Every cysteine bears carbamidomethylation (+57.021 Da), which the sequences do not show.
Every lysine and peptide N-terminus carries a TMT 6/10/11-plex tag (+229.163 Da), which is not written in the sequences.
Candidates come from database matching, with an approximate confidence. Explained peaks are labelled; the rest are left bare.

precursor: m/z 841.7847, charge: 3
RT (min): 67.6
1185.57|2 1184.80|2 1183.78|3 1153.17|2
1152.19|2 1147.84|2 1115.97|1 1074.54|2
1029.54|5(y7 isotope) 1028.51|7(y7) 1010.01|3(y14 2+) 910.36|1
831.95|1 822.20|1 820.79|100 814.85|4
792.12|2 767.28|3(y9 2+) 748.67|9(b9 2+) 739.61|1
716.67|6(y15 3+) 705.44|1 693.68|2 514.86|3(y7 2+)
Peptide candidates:
1. M[+15.9949]EGGIEEFKPPESNQK	90%
Mods: oxidation on M1
Molecular formula: C102[13C]12H182N23[15N]3O35S
Calculated mass: 2522.3295 Da
Intensity explained: 21%
Backbone bonds with an ion: 4 of 15
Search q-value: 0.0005
Species: Homo sapiens
Order not shown by the fragments: G3-E7, F8-K9, P10-K16

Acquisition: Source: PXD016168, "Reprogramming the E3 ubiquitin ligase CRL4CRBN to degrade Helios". Sample organism: Homo sapiens. Urea lysis, reduction/alkylation, methanol/chloroform precipitation, LysC/trypsin digestion, TMT 11-plex labelling, high-pH reversed-phase fractionation into 24 pooled fractions; nanoLC 190 min gradient on Orbitrap Fusion Lumos. The protein sample was treated with trypsin for digestion. Tandem mass spectra were obtained on Orbitrap Fusion Lumos by means of CID fragmentation. MS2 resolution: low (0.5 m/z tolerance).